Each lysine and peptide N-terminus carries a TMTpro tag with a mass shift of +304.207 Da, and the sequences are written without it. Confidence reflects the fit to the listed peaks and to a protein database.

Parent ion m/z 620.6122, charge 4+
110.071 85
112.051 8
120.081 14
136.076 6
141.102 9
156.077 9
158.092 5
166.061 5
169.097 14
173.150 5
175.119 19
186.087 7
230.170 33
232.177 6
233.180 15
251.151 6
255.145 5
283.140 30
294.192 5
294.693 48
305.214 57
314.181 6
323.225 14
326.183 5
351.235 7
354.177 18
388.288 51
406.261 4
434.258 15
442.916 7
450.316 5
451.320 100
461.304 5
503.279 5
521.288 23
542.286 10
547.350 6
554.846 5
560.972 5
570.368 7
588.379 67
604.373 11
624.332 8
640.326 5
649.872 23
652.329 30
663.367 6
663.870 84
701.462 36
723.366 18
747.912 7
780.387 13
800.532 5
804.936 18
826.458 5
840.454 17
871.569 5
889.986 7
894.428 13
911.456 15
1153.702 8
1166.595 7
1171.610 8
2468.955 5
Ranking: {"ESMAGNKPANAVLHK": "almost certain"}
Precursor error: -0.1 ppm
Explained intensity: 72%
Backbone bonds with an ion: 13 of 14
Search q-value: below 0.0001
Protein match: Chromodomain-helicase-DNA-binding protein 4 (CHD4, Q14839)
Position in protein: 1838-1852
Measured neutral mass: 2478.420 Da
Residues the ladder does not order: P8-A9
Peak assignments: [(451.320, "y1"), (110.071, "immonium H"), (663.870, "b7 2+"), (588.379, "y2"), (305.214, "cleaved tag"), (294.693, "y2 2+"), (701.462, "y3"), (283.140, "int. PAN"), (652.329, "b3"), (521.288, "b2"), (723.366, "b4"), (354.177, "int. PANA"), (804.936, "b10 2+"), (840.454, "b11 2+"), (434.258, "b1"), (169.097, "int. PA"), (780.387, "b5"), (894.428, "b6"), (604.373, "int. GNK"), (141.102, "int. PA-CO"), (1153.702, "y8"), (624.332, "a3"), (747.912, "b9 2+"), (889.986, "b12 2+"), (186.087, "int. AN"), (570.368, "y2-H2O"), (351.235, "y3 2+"), (251.151, "int. LH"), (547.350, "int. NK"), (800.532, "y4"), (503.279, "b2-H2O"), (871.569, "y5"), (158.092, "int. AN-CO"), (406.261, "a1")]

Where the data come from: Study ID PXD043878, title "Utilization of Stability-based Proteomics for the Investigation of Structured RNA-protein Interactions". The sample under study is from Homo sapiens. Conditions of this sample: strain: LNCaP; material: nuclear lysate. Digestion enzyme: trypsin. Recorded with HCD fragmentation (instrument: Orbitrap Exploris 480).